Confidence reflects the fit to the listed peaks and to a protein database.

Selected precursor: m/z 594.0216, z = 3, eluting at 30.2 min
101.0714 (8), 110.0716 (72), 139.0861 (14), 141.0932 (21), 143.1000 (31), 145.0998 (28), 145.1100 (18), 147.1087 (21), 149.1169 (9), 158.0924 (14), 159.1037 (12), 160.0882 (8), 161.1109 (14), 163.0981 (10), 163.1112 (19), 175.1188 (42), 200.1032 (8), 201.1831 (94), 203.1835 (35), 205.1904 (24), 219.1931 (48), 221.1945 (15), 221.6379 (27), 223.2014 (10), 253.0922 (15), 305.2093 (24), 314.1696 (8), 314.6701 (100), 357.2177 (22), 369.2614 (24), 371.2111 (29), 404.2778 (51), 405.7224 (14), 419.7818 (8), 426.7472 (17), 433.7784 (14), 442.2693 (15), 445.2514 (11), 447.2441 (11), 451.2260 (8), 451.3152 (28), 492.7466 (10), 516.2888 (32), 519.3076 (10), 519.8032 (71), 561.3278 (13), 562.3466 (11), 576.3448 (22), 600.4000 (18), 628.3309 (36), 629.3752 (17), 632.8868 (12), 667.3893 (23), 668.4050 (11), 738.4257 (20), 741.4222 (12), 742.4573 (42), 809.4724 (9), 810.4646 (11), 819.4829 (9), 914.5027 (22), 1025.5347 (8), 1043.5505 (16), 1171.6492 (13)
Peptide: [+304.2054]-K[+304.2054]EGDLIAAQAR (confident, 99%)
Monoisotopic mass: 1779.0464 Da | Backbone bonds with an ion: 7 of 10 | Stretches of unproven order: G3-D4, A8-A10
Fragment assignments: {"101.0714": "immonium Q", "158.0924": "y1-17", "175.1188": "y1", "369.2614": "b1^2+", "433.7784": "b2^2+", "445.2514": "y4", "516.2888": "y5", "519.8032": "b4^2+", "576.3448": "b5^2+", "629.3752": "y6", "632.8868": "b6^2+", "668.4050": "b7^2+", "742.4573": "y7", "914.5027": "y9", "1025.5347": "y10-18", "1043.5505": "y10"}

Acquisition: Source organism: Homo sapiens. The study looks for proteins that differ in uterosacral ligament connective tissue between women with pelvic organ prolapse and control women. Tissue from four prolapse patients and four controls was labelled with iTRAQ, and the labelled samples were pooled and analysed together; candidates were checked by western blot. Recorded for this sample: material: uterosacral ligament connective tissue. Digestion was done with trypsin. Instrument | Q Exactive.